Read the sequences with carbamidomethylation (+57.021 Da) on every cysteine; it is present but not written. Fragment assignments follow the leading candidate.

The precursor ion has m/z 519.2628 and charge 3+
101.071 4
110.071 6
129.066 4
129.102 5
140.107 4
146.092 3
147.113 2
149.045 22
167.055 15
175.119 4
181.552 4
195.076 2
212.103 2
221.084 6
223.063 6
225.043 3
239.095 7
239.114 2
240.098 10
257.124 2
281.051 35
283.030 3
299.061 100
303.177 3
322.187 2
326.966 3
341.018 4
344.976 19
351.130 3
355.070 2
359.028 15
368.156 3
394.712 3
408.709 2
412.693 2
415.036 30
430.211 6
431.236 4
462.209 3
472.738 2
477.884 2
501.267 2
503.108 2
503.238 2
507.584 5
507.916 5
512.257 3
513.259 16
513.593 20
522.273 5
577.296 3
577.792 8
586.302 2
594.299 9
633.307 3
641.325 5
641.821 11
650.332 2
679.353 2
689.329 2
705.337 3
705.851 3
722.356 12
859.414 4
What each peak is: 101.071 -> a1; 110.071 -> H immonium; 175.119 -> y1; 239.114 -> b2-H2O; 240.098 -> b2-NH3; 257.124 -> b2; 303.177 -> y2; 368.156 -> b3-NH3; 408.709 -> b6-H2O++; 430.211 -> y6++; 431.236 -> y3; 472.738 -> b7-H2O++; 513.259 -> p-H2O+++; 513.593 -> p-H2O+++ M+1; 522.273 -> y7++; 577.792 -> y8-NH3++; 586.302 -> y8++; 594.299 -> y4; 641.821 -> y9-NH3++; 650.332 -> y9++; 679.353 -> b5-H2O; 705.337 -> y5-NH3; 705.851 -> y10-NH3++; 722.356 -> y5; 859.414 -> y6
First choice: QQQQK(+56.03)HQYQQR - fairly confident, 90%
Backbone bonds with an ion: 9 of 10; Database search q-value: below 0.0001; Species: Homo sapiens; Neutral mass: 1554.767 Da

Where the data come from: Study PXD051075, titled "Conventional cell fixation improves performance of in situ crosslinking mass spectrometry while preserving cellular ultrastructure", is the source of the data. The study's record names Escherichia coli and Homo sapiens. Recorded for this sample: strain: A549; material: cells; treatment: no fixation; dose: 1 mM labeling reagent; time: 30 min labeling; medium: Ham's F-12K with 10% FBS. Digestion was done with trypsin. The instrument in this experiment was Orbitrap Eclipse; ions were fragmented by HCD.